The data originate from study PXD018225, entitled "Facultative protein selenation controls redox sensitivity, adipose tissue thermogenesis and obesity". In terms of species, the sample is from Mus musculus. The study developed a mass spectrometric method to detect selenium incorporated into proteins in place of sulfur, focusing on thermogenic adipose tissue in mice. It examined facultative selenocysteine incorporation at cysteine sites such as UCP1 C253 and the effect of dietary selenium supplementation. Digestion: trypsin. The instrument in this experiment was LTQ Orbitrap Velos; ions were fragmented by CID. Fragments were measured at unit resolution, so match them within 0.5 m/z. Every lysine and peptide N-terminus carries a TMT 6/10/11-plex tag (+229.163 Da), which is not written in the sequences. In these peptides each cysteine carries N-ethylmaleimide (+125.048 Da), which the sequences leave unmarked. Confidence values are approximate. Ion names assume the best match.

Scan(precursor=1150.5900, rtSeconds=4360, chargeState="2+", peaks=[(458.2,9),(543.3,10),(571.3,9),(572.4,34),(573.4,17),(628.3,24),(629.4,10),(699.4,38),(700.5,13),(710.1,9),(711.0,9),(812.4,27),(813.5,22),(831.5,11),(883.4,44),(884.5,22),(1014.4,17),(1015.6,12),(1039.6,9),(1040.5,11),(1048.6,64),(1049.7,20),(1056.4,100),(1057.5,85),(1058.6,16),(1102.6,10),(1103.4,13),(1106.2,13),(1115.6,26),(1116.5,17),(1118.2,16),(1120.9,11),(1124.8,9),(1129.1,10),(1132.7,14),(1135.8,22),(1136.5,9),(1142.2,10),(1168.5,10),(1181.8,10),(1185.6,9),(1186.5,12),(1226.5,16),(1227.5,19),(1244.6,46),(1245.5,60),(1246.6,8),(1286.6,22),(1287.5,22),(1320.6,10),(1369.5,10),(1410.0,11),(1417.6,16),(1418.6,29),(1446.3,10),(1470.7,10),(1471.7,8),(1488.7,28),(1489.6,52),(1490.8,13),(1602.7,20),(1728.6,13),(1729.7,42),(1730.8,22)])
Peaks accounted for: b1 = 458.2; a2 = 543.3; b2 = 571.3; y5 = 572.4; y5 M+1 = 573.4; b3 = 628.3; b3 M+1 = 629.4; b4 = 699.4; b4 M+1 = 700.5; b5 = 812.4; y8 = 831.5; b6 = 883.4; b6 M+1 = 884.5; b7 = 1014.4; y11 = 1056.4; y11 M+1 = 1057.5; b8 = 1115.6; b8 M+1 = 1116.5; y12-NH3 = 1168.5; y12 = 1185.6; b9-H2O = 1226.5; b9 = 1244.6; y13 = 1286.6; y14 = 1417.6; y15-H2O = 1470.7; y15-H2O M+1 = 1471.7; y15 = 1488.7; b15 = 1728.6; y18 = 1729.7; y18 M+1 = 1730.8
Possible identities:
1) CIGAIAMTEPGAGSDLQGVR (confidence 99%)
Error: +6.6 ppm; Matched intensity: 56%; Bonds covered: 11 of 19; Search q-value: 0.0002; Taxon: Mus musculus; Neutral mass: 2299.165 Da; Order not shown by the fragments: P10-A12, G13-D15, L16-R20